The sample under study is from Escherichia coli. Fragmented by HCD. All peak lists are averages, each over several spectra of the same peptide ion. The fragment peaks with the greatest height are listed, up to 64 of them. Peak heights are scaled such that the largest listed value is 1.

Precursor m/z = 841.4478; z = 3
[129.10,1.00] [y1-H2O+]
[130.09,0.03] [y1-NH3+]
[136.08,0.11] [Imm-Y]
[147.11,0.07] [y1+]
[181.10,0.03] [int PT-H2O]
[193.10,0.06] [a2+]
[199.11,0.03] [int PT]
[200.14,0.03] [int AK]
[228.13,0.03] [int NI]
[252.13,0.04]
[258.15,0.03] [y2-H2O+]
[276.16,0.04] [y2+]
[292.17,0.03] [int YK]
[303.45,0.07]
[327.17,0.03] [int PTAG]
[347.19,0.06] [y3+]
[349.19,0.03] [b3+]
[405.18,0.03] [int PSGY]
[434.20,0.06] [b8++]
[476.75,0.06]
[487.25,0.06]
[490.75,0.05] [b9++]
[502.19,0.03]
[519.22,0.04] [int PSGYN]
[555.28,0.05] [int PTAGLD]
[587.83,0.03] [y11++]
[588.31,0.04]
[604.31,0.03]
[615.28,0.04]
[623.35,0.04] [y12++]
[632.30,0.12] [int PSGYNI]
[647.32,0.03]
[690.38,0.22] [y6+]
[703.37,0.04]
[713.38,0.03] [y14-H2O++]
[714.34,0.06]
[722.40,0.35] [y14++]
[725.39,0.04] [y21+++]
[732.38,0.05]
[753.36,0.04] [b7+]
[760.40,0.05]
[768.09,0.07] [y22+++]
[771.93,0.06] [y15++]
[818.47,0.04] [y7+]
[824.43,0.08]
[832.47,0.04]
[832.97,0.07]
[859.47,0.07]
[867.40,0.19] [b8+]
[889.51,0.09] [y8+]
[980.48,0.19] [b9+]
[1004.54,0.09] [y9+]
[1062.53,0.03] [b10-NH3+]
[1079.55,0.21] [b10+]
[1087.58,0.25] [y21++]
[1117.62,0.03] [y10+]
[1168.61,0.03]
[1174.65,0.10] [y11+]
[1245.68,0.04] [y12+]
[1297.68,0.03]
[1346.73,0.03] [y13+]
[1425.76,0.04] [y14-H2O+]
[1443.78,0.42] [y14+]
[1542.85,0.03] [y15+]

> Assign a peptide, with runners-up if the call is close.
GYKPSGYNIVPTAGLDAKPFVAEK, probability 99%